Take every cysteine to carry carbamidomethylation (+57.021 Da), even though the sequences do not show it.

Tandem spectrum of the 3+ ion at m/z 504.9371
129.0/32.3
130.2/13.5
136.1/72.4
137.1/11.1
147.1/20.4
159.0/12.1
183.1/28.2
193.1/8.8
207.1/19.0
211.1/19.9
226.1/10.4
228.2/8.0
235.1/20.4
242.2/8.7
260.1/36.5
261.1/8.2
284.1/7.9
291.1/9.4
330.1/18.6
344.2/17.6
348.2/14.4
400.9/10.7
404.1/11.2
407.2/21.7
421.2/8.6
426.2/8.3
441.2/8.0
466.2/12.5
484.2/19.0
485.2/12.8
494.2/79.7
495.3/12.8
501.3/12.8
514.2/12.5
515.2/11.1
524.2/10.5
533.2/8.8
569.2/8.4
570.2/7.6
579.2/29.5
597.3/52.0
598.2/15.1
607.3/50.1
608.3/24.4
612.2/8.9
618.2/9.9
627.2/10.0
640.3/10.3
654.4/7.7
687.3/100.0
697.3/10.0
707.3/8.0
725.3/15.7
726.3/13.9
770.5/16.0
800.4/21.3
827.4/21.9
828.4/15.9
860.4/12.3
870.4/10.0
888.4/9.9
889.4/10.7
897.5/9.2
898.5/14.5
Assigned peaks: 147.1 = y1 +K, 260.1 = y2 +L, 407.2 = y3 +F, 494.2 = y4 +S, 607.3 = y5 +I, 770.5 = y6 +Y, 827.4 = y7 +G, 898.5 = y8 +A, 344.2 = b6++, 627.2 = b11++, 129.0 = y1-H2O, 242.2 = y2-H2O, 484.2 = b4-H2O, 597.3 = b5-H2O, 725.3 = b7-H2O, 888.4 = b8-H2O, 136.1 = Y immonium, 495.3 = y4 13C, 608.3 = y5 13C
Match: EEDKLAGYISFLK, high
Calculated monoisotopic mass: 1511.7872 Da
Protein's organism: Trichodesmium erythraeum
Residues whose order the peaks leave open: E1-L5

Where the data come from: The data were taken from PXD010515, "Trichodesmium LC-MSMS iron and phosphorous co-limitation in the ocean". This one is from Trichodesmium erythraeum IMS101. Enzyme: trypsin. Acquired on Orbitrap Fusion. Fragment m/z values are accurate only to about 0.5.